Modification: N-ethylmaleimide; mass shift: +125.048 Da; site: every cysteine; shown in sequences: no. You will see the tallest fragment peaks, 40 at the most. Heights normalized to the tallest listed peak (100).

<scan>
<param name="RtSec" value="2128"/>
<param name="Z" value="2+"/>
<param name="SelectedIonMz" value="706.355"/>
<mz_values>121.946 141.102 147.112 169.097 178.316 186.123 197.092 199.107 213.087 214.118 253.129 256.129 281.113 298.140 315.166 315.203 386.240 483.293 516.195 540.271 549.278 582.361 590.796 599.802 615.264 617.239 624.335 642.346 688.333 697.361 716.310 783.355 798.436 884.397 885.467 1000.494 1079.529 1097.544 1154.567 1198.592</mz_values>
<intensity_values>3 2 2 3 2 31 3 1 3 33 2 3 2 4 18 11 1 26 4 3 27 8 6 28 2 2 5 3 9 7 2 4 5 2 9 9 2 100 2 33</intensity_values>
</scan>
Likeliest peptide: NVTPDSTDVPAPAK
ID confidence: 0.99
Mods: none | Theoretical neutral mass: 1410.6991 Da | Bonds covered: 10 of 13
Fragment ions: y11 1097.544; y12 1198.592; b2 214.118; a2 186.123; y12++ 599.802; y11++ 549.278; y5 483.293; b3 315.166; y3 315.203; y9 885.467; y10 1000.494; y6 582.361; y12-H2O++ 590.796; y8 798.436; b3-NH3 298.140; internal-PDSTD 516.195; b2-NH3 197.092; y11-H2O++ 540.271; internal-PA 169.097; internal-PD 213.087; internal-PDSTDV 615.264; internal-PA-CO 141.102; y11-H2O 1079.529; y1 147.112; internal-TP 199.107; y4 386.240

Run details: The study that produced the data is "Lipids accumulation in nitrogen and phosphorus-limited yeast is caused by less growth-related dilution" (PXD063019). Organisms in this study: Yarrowia lipolytica and Rhodotorula toruloides. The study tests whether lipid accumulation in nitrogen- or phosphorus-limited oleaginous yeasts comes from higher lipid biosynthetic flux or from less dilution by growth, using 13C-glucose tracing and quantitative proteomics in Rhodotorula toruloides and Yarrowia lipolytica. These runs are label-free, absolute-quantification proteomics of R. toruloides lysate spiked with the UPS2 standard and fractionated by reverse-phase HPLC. Recorded for this sample: strain: IFO0880; material: cells; method: label-free data-dependent acquisition, Orbitrap Fusion Lumos. The proteins had been digested by trypsin. Fragmentation = HCD.